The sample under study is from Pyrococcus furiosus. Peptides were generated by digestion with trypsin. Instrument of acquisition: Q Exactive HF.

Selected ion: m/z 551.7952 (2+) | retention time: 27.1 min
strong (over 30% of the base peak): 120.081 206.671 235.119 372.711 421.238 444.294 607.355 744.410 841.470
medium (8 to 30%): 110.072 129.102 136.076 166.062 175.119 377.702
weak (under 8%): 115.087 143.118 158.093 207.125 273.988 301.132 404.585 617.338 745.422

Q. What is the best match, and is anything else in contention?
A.
* GGFPHYGIVR [confident, 99%]

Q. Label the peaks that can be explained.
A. H immonium at 110.072; F immonium at 120.081; Y immonium at 136.076; y1-17 at 158.093; y1 at 175.119; PH-28 internal at 207.125; PH internal at 235.119; HY internal at 301.132; y6^2 at 372.711; y7^2 at 421.238; y4 at 444.294; y5 at 607.355; y6 at 744.410; y7 at 841.470